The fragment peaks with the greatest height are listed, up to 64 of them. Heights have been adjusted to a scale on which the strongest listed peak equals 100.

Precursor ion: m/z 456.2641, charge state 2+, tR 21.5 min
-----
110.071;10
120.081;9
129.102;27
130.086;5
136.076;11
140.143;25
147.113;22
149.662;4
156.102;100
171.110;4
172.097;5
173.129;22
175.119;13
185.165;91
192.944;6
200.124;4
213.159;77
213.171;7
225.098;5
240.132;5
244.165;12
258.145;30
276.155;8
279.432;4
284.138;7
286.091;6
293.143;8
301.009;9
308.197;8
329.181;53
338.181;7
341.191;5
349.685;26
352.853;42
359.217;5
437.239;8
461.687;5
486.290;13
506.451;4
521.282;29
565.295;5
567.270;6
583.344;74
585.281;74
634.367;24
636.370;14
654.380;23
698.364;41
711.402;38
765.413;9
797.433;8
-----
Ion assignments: y1 +K (147.113), y2 +E (276.155), y4 +PL (486.290), y5 +P (583.344), y6 +A (654.380), y7 +G (711.402), b2 +K[+72.0211]G (258.145), b3 +A (329.181), b6 +PPL (636.370), b7 +E (765.413), y1-H2O (129.102), y1-NH3 (130.086), b2-H2O (240.132), a1 (173.129), int. PPL (308.197), int. PPLE (437.239)
Top hit: K[+72.0211]GAPPLEK
Confidence: 0.90
Close rivals: none close
Mods: lactylation on K1
Theoretical neutral mass: 910.5124 Da
Error: +1.4 ppm
Intensity explained: 34%
Bond coverage: 6 of 7
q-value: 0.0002
Residues whose order the peaks leave open: P5-L6

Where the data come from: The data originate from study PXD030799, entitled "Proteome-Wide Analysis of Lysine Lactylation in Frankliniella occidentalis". The sample originates from Frankliniella sp. BIOUG14947-G11. Recorded for this sample: material: whole insect; extract: anti-lactyllysine immunoaffinity enrichment. The digest was prepared with trypsin. The measurements used Q Exactive HF as the mass spectrometer and HCD for fragmentation.